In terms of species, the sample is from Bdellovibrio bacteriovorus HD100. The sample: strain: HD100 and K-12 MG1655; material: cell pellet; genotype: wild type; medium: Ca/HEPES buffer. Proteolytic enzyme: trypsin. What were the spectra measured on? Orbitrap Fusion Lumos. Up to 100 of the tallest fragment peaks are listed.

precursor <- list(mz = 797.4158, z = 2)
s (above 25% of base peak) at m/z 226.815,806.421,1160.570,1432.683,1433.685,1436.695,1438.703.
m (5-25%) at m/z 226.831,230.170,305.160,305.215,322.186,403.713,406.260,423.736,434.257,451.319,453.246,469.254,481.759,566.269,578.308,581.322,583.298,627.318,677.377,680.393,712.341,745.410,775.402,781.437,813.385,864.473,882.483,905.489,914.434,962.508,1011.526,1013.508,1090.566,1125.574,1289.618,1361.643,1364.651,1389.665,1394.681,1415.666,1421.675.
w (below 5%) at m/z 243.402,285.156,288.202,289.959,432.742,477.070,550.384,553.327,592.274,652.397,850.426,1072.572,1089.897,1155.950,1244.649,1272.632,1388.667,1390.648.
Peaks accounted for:
ion	m/z
y2 +FR	322.186
y3 +F	469.254
y4 +N	583.298
y5 +E	712.341
y6 +T	813.385
y7 +T	914.434
y8 +V	1013.508
y9 +F	1160.570
b1 +(tmtpro)-E	434.257
b2 +F	581.322
b3 +V	680.393
b4 +T	781.437
b5 +T	882.483
b6 +E	1011.526
b7 +N	1125.574
b8 +F	1272.632
y2-NH3	305.160
y4-NH3	566.269
b5-H2O	864.473
a1	406.260
a2	553.327
a3	652.397
a8	1244.649
cleaved tag	305.215
Proposed sequence: (tmtpro)-EFVTTENFFR
Estimated probability: 99%
Elemental formula: C68[13C]7H109N15[15N]2O21; Monoisotopic mass: 1592.8159 Da; Bonds covered: 8 of 9; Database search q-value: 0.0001; Protein match: histidine kinase (kdpD, Q6MLZ7); Residues: 163-172; Protein's organism: Bdellovibrio bacteriovorus; Residues whose order the peaks leave open: F9-R10